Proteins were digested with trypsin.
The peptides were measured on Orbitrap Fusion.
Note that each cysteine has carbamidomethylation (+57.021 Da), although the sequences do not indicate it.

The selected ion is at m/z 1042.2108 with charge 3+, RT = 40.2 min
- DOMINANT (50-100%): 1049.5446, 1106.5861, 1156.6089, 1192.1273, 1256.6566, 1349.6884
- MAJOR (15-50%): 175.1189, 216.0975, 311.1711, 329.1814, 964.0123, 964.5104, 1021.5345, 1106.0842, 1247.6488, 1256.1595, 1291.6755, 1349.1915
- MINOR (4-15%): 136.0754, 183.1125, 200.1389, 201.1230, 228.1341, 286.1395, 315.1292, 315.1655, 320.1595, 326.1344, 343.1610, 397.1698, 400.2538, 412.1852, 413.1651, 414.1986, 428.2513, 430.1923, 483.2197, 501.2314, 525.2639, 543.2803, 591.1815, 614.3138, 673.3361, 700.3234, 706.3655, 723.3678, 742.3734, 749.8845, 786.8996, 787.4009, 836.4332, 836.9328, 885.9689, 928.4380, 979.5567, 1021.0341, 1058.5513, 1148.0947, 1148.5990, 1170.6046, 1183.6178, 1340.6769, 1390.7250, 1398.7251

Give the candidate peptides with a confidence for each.
ISQVDAQATLGNGVVVQVTGELSNGGAPMRR [very high]

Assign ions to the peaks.
175.1189 is y1, 183.1125 is b2-H2O, 200.1389 is internal-QV-CO, 201.1230 is b2, 216.0975 is internal-SQ, 228.1341 is internal-QV, 286.1395 is internal-VDA, 311.1711 is b3-H2O, 315.1292 is internal-DAQ, 315.1655 is internal-SQV, 329.1814 is b3, 343.1610 is internal-QVD, 400.2538 is a4, 414.1986 is internal-QVDA, 428.2513 is b4, 430.1923 is internal-SQVD, 525.2639 is b5-H2O, 543.2803 is b5, 614.3138 is b6, 673.3361 is y13(2+), 742.3734 is b7, 786.8996 is y15(2+), 787.4009 is y15(2+) M+1, 836.4332 is y16(2+), 836.9328 is y16(2+) M+1, 885.9689 is y17(2+), 928.4380 is y9-NH3, 964.0123 is y19(2+), 964.5104 is y19(2+) M+1, 1021.0341 is y20(2+), 1021.5345 is y20(2+) M+1, 1049.5446 is y21(2+), 1058.5513 is y10, 1106.0842 is y22(2+), 1106.5861 is y22(2+) M+1, 1148.0947 is y23-NH3(2+), 1148.5990 is y23-NH3(2+) M+1, 1156.6089 is y23(2+), 1183.6178 is y24-NH3(2+), 1192.1273 is y24(2+), 1247.6488 is y25-NH3(2+), 1256.1595 is y25(2+), 1256.6566 is y25(2+) M+1, 1291.6755 is y26(2+), 1340.6769 is y27-NH3(2+), 1349.1915 is y27(2+), 1349.6884 is y27(2+) M+1, 1398.7251 is y28(2+)

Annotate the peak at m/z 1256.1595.
m/z: 1256.1595 | Ion: y25(2+) | Description: the last 25 residues (QATLGNGVVVQVTGELSNGGAPMRR), charge 2+

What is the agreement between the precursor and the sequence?
That is an error of +0.3 ppm, since the calculated m/z is 1042.2104.

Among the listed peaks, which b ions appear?
b2, b3, b4, b5, b6 and b7.

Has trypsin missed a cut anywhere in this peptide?
The count is 1, after R30.